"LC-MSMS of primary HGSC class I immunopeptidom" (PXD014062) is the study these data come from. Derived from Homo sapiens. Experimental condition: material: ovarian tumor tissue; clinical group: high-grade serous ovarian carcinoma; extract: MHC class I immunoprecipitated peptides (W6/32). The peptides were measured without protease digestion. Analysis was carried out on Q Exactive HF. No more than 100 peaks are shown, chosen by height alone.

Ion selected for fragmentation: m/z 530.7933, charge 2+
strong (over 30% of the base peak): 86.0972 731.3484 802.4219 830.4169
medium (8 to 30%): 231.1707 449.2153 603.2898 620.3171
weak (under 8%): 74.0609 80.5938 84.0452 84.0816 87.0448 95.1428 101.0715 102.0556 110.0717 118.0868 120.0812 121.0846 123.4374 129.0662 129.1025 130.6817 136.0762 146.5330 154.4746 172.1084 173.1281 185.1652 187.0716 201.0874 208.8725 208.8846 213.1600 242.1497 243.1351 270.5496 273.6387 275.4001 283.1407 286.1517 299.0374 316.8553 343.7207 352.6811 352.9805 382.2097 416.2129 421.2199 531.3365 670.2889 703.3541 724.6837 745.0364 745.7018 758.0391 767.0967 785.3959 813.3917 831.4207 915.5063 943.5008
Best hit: REYPGQVLV (prob. 99%)
PTMs: none
Chemical formula: C48H77N13O14
Mass error: +0.7 ppm
Intensity explained: 87%
Backbone bonds with an ion: 7 of 8
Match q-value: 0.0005
Protein's organism: Homo sapiens
Order not fixed by the main ion series: R1-E2
Matched peaks: imm E-H2O 84.0452, imm L/I 86.0972, imm Q 101.0715, imm E 102.0556, y1 118.0868, imm Y 136.0762, y2-H2O 213.1600, y2 231.1707, b4++ 273.6387, int(PGQ) 283.1407, b2 286.1517, int(PGQV) 382.2097, a3 421.2199, b3 449.2153, b5 603.2898, a6 703.3541, b6 731.3484, a7 802.4219, b7-NH3 813.3917, b7 830.4169, b7 isotope 831.4207, a8 915.5063, b8 943.5008